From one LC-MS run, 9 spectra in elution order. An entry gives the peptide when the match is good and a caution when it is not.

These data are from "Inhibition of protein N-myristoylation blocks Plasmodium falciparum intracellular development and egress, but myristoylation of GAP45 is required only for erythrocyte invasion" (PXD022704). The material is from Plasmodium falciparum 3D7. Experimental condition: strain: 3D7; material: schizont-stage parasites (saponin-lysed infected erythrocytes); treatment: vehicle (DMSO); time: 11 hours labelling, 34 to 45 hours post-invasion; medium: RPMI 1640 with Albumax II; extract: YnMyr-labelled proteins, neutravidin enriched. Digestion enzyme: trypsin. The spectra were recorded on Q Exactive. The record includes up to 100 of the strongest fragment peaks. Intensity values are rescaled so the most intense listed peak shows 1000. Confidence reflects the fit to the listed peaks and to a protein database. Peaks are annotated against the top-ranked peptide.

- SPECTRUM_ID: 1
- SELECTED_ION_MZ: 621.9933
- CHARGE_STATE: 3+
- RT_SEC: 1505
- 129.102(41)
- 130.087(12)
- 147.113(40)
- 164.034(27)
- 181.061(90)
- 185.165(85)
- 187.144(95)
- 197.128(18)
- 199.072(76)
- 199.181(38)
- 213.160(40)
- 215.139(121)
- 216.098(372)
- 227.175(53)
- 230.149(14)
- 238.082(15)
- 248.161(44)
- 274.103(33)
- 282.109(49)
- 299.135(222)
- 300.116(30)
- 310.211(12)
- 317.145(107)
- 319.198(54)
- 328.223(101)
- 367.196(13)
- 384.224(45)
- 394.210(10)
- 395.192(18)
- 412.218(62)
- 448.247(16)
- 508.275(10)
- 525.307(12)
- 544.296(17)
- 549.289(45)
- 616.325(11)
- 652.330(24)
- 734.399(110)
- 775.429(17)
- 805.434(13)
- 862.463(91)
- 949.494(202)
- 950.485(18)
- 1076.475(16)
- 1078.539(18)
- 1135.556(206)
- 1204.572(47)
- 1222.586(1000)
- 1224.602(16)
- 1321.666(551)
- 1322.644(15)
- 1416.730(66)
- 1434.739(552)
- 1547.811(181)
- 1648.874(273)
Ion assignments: y1-H2O 129.102, y1-NH3 130.087, y1 147.113, internal IV-CO 185.165, internal TI-CO 187.144, internal TI-H2O 197.128, b2-NH3 199.072, internal II-CO 199.181, internal IV 213.160, internal TI 215.139, b2 216.098, internal II 227.175, y2-H2O 230.149, y2 248.161, internal SGE 274.103, b3-H2O 299.135, b3-NH3 300.116, internal TII-H2O 310.211, b3 317.145, y3 319.198, internal TII 328.223, b4-H2O 412.218, y4 448.247, b5-H2O 525.307, y5 549.289, prec-NH3^3 616.325, y14-H2O^2 652.330, y7 734.399, y8 805.434, y9 862.463, y10 949.494, y11 1078.539, y12 1135.556, y13-H2O 1204.572, y13 1222.586, y14 1321.666, b15 1416.730, y15 1434.739, y16 1547.811, y17 1648.874
Top candidate: SQTIIVSGESGAGKTEATK
Match confidence: 99%
Chemical formula: C77H134N22O31
Calculated mass: 1862.9585 Da

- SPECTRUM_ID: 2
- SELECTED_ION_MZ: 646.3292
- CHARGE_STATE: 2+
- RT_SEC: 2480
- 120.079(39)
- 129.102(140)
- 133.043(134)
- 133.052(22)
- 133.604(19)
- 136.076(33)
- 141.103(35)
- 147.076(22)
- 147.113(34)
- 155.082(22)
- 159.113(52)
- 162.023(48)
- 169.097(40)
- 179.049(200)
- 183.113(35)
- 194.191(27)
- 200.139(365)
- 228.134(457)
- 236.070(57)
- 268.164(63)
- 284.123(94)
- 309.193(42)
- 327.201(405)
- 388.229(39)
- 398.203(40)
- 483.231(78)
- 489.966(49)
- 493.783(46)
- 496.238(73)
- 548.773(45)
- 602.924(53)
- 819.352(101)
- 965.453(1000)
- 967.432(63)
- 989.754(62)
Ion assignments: y1-H2O 129.102, Imm-Y 136.076, y1 147.113, internal PG 155.082, a2 200.139, b2 228.134, internal PGE 284.123, b3-H2O 309.193, b3 327.201, y9^2 483.231, y4 496.238, y9 965.453
Top candidate: NLVPGESVYGEK
Match confidence: 55%
Other possibilities: none of these, 45%

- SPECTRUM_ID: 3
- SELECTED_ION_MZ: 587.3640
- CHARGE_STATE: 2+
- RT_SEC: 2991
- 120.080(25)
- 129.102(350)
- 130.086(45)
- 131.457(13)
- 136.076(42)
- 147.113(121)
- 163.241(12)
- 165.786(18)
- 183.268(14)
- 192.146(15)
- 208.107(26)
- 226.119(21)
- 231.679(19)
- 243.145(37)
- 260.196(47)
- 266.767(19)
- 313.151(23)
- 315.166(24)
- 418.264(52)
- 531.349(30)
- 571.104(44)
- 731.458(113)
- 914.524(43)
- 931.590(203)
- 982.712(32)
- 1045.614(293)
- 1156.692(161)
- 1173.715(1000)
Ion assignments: y1-H2O 129.102, y1-NH3 130.086, y1 147.113, b2-NH3 226.119, b2 243.145, y2 260.196, b3-NH3 313.151, internal NSL 315.166, y4 418.264, y5 531.349, y7 731.458, b9 914.524, y9 931.590, y10 1045.614, prec 1173.715
Top candidate: KNSLSLLSALK
Match confidence: 99%
Chemical formula: C52H96N14O16
Calculated mass: 1172.7129 Da

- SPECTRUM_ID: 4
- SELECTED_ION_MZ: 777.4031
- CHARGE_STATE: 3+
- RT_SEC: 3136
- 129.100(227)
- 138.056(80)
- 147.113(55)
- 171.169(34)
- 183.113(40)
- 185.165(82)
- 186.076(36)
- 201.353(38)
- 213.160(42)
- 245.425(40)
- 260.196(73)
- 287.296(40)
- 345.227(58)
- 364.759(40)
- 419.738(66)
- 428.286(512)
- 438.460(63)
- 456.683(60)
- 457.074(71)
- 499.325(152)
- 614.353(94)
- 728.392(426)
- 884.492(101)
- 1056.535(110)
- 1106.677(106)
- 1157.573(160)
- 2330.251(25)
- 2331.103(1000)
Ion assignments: y1 147.113, a2 185.165, b2 213.160, y2 260.196, b8-H2O^2 419.738, y4 428.286, y5 499.325, y6 614.353, y7 728.392, y9 884.492, y11 1056.535, y12 1157.573
Top candidate: VLKDLGETVAM[Oxidation]TGDGVNDAPALK
Match confidence: 90%
Chemical formula: C99H168N26O36S
Calculated mass: 2329.1835 Da

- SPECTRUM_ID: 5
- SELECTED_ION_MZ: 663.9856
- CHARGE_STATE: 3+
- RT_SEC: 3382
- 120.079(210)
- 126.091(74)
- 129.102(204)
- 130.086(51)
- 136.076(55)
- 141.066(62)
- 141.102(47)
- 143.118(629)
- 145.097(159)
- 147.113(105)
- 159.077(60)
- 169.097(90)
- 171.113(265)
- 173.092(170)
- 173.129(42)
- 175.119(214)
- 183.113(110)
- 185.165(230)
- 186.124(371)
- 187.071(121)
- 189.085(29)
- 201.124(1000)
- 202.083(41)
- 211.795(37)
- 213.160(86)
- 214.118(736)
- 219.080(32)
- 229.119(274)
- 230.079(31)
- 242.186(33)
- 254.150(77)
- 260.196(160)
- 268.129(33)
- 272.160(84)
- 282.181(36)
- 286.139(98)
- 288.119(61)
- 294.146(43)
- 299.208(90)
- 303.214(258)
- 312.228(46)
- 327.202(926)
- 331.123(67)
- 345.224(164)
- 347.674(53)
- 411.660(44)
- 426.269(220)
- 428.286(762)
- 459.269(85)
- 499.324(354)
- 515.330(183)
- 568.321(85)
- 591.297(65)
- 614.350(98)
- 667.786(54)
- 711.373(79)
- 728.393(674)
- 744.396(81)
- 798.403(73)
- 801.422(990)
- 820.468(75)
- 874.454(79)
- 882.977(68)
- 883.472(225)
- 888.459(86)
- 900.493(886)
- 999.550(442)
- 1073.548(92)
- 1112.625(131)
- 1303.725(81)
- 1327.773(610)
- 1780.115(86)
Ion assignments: y1-H2O 129.102, y1-NH3 130.086, y1 147.113, a2 201.124, b2 229.119, y2-H2O 242.186, internal TVA-H2O 254.150, y2 260.196, b3-H2O 268.129, internal TVA 272.160, internal PAL 282.181, b3 286.139, internal GET 288.119, internal TGDG 331.123, y4 428.286, y5 499.324, y6 614.350, y7-NH3 711.373, y7 728.393
Top candidate: DLGETVAM[Oxidation]TGDGVNDAPALK
Match confidence: 90%
Chemical formula: C82H136N22O33S
Calculated mass: 1988.9361 Da

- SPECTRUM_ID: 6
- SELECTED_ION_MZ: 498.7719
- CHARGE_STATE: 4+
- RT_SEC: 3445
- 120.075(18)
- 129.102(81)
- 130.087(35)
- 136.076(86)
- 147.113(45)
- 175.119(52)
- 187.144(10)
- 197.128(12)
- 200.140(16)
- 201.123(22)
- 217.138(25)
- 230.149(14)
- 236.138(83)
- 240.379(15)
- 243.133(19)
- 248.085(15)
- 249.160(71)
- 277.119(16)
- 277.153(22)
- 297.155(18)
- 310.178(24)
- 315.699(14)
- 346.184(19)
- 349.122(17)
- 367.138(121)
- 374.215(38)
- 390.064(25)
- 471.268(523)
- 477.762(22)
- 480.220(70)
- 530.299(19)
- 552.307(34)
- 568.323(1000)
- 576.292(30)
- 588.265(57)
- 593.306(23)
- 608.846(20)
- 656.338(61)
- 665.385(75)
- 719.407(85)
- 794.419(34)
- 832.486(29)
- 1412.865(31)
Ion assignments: y1 175.119, internal LS 201.123, y4^2 236.138, internal EL 243.133, internal FE 277.119, b5^2 297.155, b3-H2O 349.122, b3 367.138, y3 374.215, y4 471.268, b4 480.220, y5 568.323, b5 593.306, b12^2 656.338
Top candidate: DNHLLGKFELSGIPPAQR
Match confidence: 90%
Chemical formula: C89H142N26O26
Calculated mass: 1991.0589 Da

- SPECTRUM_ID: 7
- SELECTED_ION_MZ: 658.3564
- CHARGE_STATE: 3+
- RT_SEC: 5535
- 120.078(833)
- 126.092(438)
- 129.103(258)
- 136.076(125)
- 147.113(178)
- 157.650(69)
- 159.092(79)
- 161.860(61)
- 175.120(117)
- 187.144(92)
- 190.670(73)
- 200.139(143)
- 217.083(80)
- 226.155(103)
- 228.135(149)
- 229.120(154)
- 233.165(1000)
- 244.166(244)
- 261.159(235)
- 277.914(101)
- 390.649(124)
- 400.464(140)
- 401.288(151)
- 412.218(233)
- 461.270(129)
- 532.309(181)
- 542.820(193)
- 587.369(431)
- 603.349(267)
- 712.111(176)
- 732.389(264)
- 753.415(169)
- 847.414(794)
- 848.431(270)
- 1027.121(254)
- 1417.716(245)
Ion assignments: Imm-F 120.078, y1-H2O 129.103, y1 147.113, internal KA 200.139, internal NL 228.135, internal ID 229.120, a2 233.165, b2 261.159, internal PDKA 412.218, y4 461.270, y5 532.309, y6 603.349, y7 732.389, y8 847.414, b16-H2O^2 848.431
Top candidate: FLPDKAIDLIDEAASNLK
Match confidence: 90%
Chemical formula: C89H145N21O29
Calculated mass: 1972.0517 Da

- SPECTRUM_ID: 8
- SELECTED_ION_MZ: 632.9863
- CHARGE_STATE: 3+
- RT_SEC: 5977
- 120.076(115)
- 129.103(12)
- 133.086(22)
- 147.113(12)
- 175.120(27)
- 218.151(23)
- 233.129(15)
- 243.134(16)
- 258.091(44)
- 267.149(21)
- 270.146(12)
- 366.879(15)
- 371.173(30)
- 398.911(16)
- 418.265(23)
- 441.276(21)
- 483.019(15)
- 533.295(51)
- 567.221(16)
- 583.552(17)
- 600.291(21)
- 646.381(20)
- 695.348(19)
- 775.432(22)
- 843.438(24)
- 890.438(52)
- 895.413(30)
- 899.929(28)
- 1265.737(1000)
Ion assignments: y1-H2O 129.103, y1 147.113, y2 218.151, y5^2 267.149, y4 418.265, y5 533.295, b6 600.291, y6 646.381, b7-H2O 695.348, y7 775.432, y8 890.438
Top candidate: AASPC[Carbamidomethyl]IIFFDEIDSLAK
Match confidence: 99%
Chemical formula: C86H133N19O27S
Calculated mass: 1895.9339 Da

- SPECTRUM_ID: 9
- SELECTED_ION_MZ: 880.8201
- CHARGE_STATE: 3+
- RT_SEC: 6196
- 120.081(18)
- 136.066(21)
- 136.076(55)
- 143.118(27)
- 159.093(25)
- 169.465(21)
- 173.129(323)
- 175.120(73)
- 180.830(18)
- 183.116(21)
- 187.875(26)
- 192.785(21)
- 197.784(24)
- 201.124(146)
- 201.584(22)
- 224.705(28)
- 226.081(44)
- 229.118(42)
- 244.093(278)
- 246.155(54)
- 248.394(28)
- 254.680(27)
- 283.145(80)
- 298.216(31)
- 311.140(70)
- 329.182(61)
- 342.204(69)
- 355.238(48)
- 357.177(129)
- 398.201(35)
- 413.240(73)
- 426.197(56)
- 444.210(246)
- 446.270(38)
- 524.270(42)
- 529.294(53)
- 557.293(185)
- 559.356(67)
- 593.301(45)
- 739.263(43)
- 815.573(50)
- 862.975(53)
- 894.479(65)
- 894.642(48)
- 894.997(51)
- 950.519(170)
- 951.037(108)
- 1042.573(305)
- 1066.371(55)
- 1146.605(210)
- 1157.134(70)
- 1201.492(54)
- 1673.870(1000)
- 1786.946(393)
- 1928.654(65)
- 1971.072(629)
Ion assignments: a2 173.129, y1 175.120, b2-H2O 183.116, b2 201.124, internal DI 229.118, internal QD 244.093, y2 246.155, b3 329.182, internal DII 342.204, internal LQD 357.177, internal DIIA 413.240, b4-H2O 426.197, b4 444.210, y4 446.270, a5 529.294, b5 557.293, y5 559.356, y17^2 950.519, y19^2 1042.573, y10 1146.605, y15 1673.870, y16 1786.946, y18 1971.072
Top candidate: SLQDIIAILGIDELSEQDKLTVAR
Match confidence: 99%
Chemical formula: C115H198N30O40
Calculated mass: 2639.4382 Da